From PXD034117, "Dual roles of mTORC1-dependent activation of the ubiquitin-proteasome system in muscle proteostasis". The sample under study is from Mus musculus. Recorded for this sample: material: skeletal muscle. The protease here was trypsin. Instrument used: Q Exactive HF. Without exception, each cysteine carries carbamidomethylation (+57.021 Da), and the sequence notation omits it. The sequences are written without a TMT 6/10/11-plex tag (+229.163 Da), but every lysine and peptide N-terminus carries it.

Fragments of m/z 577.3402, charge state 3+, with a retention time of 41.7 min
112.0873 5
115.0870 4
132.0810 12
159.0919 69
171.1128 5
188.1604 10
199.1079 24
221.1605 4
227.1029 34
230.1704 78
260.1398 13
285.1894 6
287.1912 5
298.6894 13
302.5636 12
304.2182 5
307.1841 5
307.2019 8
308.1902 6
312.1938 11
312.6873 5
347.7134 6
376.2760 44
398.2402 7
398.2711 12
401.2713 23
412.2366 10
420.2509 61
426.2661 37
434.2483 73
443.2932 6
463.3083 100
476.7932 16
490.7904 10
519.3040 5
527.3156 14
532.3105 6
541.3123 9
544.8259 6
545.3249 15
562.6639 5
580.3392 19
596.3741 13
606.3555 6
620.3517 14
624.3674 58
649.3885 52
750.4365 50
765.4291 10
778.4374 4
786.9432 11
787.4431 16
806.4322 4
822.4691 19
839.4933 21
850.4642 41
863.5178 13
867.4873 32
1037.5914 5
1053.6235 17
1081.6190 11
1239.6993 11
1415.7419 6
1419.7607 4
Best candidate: GRPTPEITWSK
Estimated probability: 0.99
Mods: only the fixed ones; Elemental formula: C73[13C]8H130N18[15N]2O21; Mass error: +3.4 ppm; Share of listed intensity explained: 66%; Backbone bonds with an ion: 7 of 10; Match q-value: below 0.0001; Protein's organism: Mus musculus; Measured neutral mass: 1728.999 Da
Matched peaks:
- imm(R-NH3), 112.09
- imm(W), 159.09
- internal-PT-CO, 171.11
- internal-PT, 199.11
- internal-PE, 227.10
- whole tag, 230.17
- b1, 287.19
- b4-H2O^2+, 312.19
- b4-NH3^2+, 312.69
- y1, 376.28
- b2-NH3, 426.27
- b6^2+, 434.25
- b2, 443.29
- y2, 463.31
- b7^2+, 490.79
- b8-H2O^2+, 532.31
- b8^2+, 541.31
- b4-NH3, 624.37
- y3, 649.39
- y4, 750.44
- a6, 839.49
- b6-NH3, 850.46
- y5, 863.52
- b6, 867.49
- a8, 1053.62
- b8, 1081.62